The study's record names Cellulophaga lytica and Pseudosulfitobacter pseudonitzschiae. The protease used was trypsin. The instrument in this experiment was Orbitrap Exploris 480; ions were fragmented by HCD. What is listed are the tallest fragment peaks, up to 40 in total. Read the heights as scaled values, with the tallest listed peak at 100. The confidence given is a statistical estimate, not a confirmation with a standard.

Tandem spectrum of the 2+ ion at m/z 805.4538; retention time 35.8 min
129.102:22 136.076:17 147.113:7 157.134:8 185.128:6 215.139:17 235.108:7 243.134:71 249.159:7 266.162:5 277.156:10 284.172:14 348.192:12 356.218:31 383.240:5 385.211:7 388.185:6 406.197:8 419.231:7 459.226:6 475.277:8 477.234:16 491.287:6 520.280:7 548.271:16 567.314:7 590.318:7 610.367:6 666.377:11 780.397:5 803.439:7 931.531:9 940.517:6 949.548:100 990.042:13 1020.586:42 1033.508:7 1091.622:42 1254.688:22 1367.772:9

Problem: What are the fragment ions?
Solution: 129.102 -> y1-H2O | 136.076 -> immonium Y | 147.113 -> y1 | 215.139 -> a2 | 235.108 -> int(YA) | 243.134 -> b2 | 249.159 -> int(LY-CO) | 266.162 -> y2-H2O | 277.156 -> int(LY) | 284.172 -> y2 | 348.192 -> int(LYA) | 356.218 -> b3 | 383.240 -> y3 | 388.185 -> int(ELY-H2O) | 406.197 -> int(ELY) | 419.231 -> int(LYAA) | 475.277 -> y8 2+ | 477.234 -> int(ELYA) | 567.314 -> int(PLENL) | 590.318 -> b5 | 610.367 -> y5 | 931.531 -> y8-H2O | 949.548 -> y8 | 1020.586 -> y9 | 1091.622 -> y10 | 1254.688 -> y11 | 1367.772 -> y12

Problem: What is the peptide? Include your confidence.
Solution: IELYAAPLENLVHK
Confidence: firm